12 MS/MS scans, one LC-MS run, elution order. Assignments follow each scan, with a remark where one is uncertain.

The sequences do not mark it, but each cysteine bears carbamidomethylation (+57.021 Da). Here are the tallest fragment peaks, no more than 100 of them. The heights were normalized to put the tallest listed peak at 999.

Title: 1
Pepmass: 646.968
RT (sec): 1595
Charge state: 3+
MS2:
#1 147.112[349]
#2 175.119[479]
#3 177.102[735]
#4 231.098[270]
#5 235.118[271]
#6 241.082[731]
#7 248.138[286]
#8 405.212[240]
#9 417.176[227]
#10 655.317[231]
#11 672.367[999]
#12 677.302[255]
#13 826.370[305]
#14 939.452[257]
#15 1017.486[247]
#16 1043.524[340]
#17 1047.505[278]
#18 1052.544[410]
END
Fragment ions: {"175.119": "y_1", "405.212": "y_3", "672.367": "y_6", "1043.524": "y_9", "241.082": "b_2-H2O", "231.098": "a_2", "677.302": "int PAQHQD"}
Candidate peptides:
  EEGFPAQHQDQPGLTER [90%]
Bond coverage: 4 of 16

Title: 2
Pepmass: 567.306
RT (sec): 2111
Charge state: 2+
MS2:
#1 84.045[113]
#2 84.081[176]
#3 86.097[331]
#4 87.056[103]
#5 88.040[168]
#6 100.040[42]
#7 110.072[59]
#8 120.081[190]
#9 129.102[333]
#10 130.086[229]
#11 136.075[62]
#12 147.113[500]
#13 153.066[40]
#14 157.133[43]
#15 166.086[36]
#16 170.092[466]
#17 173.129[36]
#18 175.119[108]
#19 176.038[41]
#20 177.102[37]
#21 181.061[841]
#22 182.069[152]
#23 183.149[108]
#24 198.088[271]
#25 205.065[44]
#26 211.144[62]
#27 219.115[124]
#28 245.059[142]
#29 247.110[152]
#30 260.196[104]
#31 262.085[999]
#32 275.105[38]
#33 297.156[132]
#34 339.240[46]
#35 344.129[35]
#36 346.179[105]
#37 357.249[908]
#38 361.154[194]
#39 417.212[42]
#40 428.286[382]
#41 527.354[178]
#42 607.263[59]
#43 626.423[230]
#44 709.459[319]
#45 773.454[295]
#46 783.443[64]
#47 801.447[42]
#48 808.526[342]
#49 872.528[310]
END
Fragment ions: {"147.113": "y_1", "260.196": "y_2", "357.249": "y_3", "428.286": "y_4", "527.354": "y_5", "626.423": "y_6", "773.454": "y_7", "872.528": "y_8", "262.085": "b_2", "361.154": "b_3", "607.263": "b_5", "129.102": "y_1-H2O", "130.086": "y_1-NH3", "339.240": "y_3-H2O", "709.459": "y_7-CH4SO", "808.526": "y_8-CH4SO", "198.088": "b_2-CH4SO", "245.059": "b_2-NH3", "297.156": "b_3-CH4SO", "344.129": "b_3-NH3", "87.056": "a_1", "183.149": "int PL-CO", "211.144": "int PL", "219.115": "int M[Oxidation]V-CO", "247.110": "int M[Oxidation]V", "346.179": "int VM[Oxidation]V", "84.081": "Imm-K-NH3", "86.097": "Imm-L/I"}
Candidate peptides:
  NM[Oxidation]VM[Oxidation]VVAPLK [99%]
Bond coverage: 8 of 9

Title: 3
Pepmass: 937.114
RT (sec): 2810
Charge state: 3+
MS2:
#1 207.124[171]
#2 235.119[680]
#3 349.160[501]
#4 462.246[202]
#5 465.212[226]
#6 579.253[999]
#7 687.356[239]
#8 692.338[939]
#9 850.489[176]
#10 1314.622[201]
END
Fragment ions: {"687.356": "y_6", "465.212": "b_4", "579.253": "b_5", "692.338": "b_6", "207.124": "int PH-CO", "235.119": "int PH", "349.160": "int PHN", "462.246": "int PHNI"}
Candidate peptides:
  [Acetyl]-STPHNIPSFPAQTENSSVADSGDRPR [60%]

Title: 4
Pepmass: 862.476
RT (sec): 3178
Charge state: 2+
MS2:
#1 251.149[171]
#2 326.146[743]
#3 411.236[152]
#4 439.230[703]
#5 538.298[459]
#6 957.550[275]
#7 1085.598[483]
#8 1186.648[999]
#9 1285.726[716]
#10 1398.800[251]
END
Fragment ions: {"957.550": "y_11", "1085.598": "y_13", "1186.648": "y_14", "1285.726": "y_15", "1398.800": "y_16", "326.146": "b_3", "439.230": "b_4", "538.298": "b_5", "411.236": "a_4", "251.149": "int HL"}
Candidate peptides:
  STHLVTGAGSGIGAVLAGR [90%]
Bond coverage: 5 of 18

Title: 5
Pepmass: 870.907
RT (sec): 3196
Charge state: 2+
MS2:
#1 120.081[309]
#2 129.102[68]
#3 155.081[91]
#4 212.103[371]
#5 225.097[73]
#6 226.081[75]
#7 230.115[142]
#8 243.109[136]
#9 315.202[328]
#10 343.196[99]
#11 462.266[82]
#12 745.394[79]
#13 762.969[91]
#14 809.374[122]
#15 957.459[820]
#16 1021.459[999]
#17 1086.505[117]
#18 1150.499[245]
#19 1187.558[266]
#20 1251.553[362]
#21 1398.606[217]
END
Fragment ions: {"809.374": "y_7", "1021.459": "y_9", "1150.499": "y_10", "1251.553": "y_11", "1398.606": "y_12", "230.115": "b_3", "343.196": "b_4", "957.459": "y_9-CH4SO", "1086.505": "y_10-CH4SO", "155.081": "b_2-H2O", "212.103": "b_3-H2O", "315.202": "a_4", "120.081": "Imm-F"}
Candidate peptides:
  ATGLFTEPDASETM[Oxidation]VR [90%]
Bond coverage: 6 of 15

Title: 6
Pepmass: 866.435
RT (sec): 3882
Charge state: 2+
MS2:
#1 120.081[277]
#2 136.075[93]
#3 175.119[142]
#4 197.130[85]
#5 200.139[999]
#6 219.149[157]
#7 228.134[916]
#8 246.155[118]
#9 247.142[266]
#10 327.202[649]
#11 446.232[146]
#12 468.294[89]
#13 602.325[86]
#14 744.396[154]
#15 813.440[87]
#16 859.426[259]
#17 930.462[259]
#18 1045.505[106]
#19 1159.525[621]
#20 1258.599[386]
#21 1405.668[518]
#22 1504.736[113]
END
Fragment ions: {"175.119": "y_1", "246.155": "y_2", "446.232": "y_4", "602.325": "y_6", "744.396": "y_8", "859.426": "y_9", "930.462": "y_10", "1159.525": "y_12", "1258.599": "y_13", "1405.668": "y_14", "1504.736": "y_15", "228.134": "b_2", "327.202": "b_3", "200.139": "a_2", "219.149": "int VF-CO", "247.142": "int VF", "120.081": "Imm-F"}
Candidate peptides:
  NIVFVNDADAAGVAEAR [99%]
Bond coverage: 11 of 16

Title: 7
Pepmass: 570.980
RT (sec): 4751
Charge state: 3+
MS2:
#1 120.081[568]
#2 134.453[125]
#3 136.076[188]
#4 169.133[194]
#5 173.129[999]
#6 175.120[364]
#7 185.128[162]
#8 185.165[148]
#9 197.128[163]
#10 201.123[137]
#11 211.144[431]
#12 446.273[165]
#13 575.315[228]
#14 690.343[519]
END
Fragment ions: {"175.120": "y_1", "446.273": "y_4", "575.315": "y_5", "690.343": "y_6", "201.123": "b_2", "173.129": "a_2", "185.128": "int AL", "211.144": "int IP"}
Candidate peptides:
  SIPLVEPTALDEGTLR [85%]
Bond coverage: 5 of 15

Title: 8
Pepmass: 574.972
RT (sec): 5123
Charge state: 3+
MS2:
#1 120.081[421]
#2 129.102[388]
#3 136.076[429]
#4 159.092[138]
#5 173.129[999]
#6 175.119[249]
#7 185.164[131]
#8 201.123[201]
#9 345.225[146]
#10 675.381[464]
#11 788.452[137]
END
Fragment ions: {"175.119": "y_1", "345.225": "y_3", "675.381": "y_6", "788.452": "y_7", "201.123": "b_2", "173.129": "a_2", "136.076": "Imm-Y"}
Candidate peptides:
  SIYNQVTEITTQLGR [90%]
Bond coverage: 5 of 14

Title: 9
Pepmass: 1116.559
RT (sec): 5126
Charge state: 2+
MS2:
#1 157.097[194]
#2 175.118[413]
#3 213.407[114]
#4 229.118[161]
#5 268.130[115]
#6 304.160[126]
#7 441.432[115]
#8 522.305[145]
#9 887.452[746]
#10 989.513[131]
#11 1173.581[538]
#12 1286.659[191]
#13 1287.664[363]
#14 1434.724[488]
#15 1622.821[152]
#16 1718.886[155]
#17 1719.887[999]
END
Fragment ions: {"175.118": "y_1", "522.305": "y_4", "887.452": "y_7", "1286.659": "y_11", "1718.886": "y_15", "157.097": "b_2", "1173.581": "b_11", "229.118": "int LD"}
Candidate peptides:
  GVLDEPSTFINATPHMTFVR [90%]
Bond coverage: 7 of 19

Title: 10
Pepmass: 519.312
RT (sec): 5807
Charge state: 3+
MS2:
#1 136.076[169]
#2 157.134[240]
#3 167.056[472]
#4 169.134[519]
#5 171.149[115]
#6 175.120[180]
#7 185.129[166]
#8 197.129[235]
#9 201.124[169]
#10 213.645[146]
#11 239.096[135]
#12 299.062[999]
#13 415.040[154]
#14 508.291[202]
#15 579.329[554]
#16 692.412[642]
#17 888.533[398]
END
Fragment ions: {"175.120": "y_1", "508.291": "y_4", "579.329": "y_5", "692.412": "y_6", "888.533": "y_8", "185.129": "b_2", "157.134": "a_2", "169.134": "int PV-CO", "197.129": "int PV", "136.076": "Imm-Y"}
Candidate peptides:
  IAVVDGIPVIAYGIR [90%]
Bond coverage: 6 of 14

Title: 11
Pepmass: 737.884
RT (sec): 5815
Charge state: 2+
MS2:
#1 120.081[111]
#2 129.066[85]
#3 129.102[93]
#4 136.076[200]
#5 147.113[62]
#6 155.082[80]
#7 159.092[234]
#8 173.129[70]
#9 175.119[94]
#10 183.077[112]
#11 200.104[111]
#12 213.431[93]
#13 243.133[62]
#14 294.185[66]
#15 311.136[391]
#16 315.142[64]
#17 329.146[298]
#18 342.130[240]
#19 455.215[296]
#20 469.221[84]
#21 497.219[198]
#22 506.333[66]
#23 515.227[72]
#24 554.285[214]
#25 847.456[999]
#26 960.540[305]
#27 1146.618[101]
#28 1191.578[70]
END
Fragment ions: {"147.113": "y_1", "294.185": "y_2", "506.333": "y_4", "847.456": "y_7", "960.540": "y_8", "1146.618": "y_9", "329.146": "b_3", "515.227": "b_4", "129.102": "y_1-H2O", "183.077": "b_2-H2O", "311.136": "b_3-H2O", "497.219": "b_4-H2O", "200.104": "int AQ", "342.130": "int PED", "455.215": "int LPED", "554.285": "int PEDLV", "120.081": "Imm-F", "159.092": "Imm-W"}
Candidate peptides:
  EAQWLPEDLVFK [99%]
Bond coverage: 6 of 11

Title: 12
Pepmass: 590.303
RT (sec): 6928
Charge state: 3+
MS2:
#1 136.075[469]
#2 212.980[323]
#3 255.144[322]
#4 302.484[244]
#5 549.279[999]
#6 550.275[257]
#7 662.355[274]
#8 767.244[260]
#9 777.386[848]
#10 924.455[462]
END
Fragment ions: {"549.279": "y_4", "662.355": "y_5", "777.386": "y_6", "924.455": "y_7", "255.144": "y_2-NH3", "136.075": "Imm-Y"}
Candidate peptides:
  EASTLVMLFDIYNPR [45%]
  EASTLVMIFDIYNPR [45%]

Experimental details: The sample analysed here came from Microbacterium sp. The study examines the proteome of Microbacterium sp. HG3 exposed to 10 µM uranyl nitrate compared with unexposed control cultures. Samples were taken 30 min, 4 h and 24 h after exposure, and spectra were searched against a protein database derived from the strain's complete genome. Recorded for this sample: strain: HG3. Proteins were proteolysed with trypsin. Instrument of acquisition: Q Exactive HF.